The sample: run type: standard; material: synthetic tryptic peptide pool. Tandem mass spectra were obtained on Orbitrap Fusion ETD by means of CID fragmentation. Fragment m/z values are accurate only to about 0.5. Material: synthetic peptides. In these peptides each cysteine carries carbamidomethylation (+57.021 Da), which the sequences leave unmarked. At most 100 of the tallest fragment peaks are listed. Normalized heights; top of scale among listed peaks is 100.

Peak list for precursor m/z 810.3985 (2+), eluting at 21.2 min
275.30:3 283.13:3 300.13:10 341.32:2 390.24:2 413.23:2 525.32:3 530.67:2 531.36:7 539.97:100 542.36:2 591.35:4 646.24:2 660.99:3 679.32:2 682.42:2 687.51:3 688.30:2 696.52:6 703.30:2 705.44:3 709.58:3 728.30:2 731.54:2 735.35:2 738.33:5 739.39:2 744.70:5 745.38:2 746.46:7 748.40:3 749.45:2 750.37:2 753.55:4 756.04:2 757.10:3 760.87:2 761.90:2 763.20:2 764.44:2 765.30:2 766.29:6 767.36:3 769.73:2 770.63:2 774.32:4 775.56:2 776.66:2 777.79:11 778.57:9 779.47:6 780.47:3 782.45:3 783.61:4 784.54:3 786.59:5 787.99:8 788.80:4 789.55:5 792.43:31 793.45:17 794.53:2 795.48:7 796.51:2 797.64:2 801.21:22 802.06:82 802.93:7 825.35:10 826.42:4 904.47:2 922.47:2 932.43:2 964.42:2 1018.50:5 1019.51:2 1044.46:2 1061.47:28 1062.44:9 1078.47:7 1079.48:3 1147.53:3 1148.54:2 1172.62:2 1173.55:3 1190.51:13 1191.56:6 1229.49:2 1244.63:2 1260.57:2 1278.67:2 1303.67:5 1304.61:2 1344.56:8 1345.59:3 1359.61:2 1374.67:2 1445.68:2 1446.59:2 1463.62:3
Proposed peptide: NNAIEPRSFSQNSR
Estimated probability: 99%
Also possible: none found
Elemental formula: C66H106N24O24
Mass error: +0.8 ppm
Bond coverage: 8 of 13
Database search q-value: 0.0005
Neutral mass: 1618.782 Da
Peak annotations:
b3-NH3: 283.13
b3: 300.13
b4: 413.23
b5-NH3: 525.32
y9^2: 539.97
y5: 591.35
y6: 738.33
y6 13C: 739.39
b7: 795.48
b7 13C: 796.51
p-H2O^2: 801.21
y7: 825.35
y7 13C: 826.42
y9-NH3: 1061.47
y9-NH3 13C: 1062.44
y9: 1078.47
y9 13C: 1079.48
y10-NH3: 1190.51
y10-NH3 13C: 1191.56
b11: 1244.63
y11-NH3: 1303.67
y11-NH3 13C: 1304.61
y12-NH3: 1374.67
b13: 1445.68